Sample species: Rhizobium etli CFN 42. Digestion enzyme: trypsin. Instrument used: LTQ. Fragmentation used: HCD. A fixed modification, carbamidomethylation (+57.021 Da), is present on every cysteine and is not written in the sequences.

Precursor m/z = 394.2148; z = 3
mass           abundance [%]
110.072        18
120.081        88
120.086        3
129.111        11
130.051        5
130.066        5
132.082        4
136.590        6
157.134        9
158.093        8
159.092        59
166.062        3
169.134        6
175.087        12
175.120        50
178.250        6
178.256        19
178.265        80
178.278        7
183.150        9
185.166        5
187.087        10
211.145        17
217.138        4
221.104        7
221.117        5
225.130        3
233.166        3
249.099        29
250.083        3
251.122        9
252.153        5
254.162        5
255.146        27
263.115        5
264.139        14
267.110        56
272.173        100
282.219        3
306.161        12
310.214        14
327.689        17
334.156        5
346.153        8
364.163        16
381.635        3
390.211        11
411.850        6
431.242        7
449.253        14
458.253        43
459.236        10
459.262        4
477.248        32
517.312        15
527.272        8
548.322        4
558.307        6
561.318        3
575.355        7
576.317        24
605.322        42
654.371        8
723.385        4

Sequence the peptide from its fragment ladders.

The precursor has m/z 394.2148 and charge 3+, which gives a neutral mass of 1179.623 Da.

The y series goes from the C-terminus, and its starting value is water plus a proton (19.018):
y1 175.120: +156.102 = R
y2 272.173: +97.053 = P
y3 458.253: +186.080 = W
y4 605.322: +147.069 = F
The whole peptide (MH+) lies 575.31 above the last y ion, matching a gap (residues unknown)

b-ion series, N-terminus onward, starting at 1.007 (a proton):
b2 267.110: +266.103 = possibly E + H (order not shown)
b3 364.163: +97.053 = P
b4 477.248: +113.085 = L/I
b5 576.317: +99.069 = V
b6 723.385: +147.068 = F
Delta mass, final b ion to full peptide (MH+ minus water): 439.23 = a gap (residues unknown)

Result: {266.103}PLVFWPR, incomplete where a mass is shown. L is written for L/I.

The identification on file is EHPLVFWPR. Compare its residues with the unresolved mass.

266.103 Da is EH, whose residues add up to 266.102.
Whole peptide: calculated 1179.619 Da, measured 1179.623.

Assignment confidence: 0.99
Explained peaks: 175.120 y1 | 272.173 y2 | 136.590 y2²⁺ | 458.253 y3 | 605.322 y4 | 267.110 b2 | 364.163 b3 | 477.248 b4 | 576.317 b5 | 723.385 b6 | 158.093 y1-NH3 | 254.162 y2-H2O | 255.146 y2-NH3 | 221.117 y3-NH3²⁺ | 449.253 y7-NH3²⁺ | 249.099 b2-H2O | 346.153 b3-H2O | 459.236 b4-H2O | 558.307 b5-H2O | 548.322 a5 | 183.150 PL-CO internal | 211.145 PL internal | 306.161 FW-CO internal | 310.214 PLV internal | 334.156 FW internal | 110.072 immonium H | 120.081 immonium F | 159.092 immonium W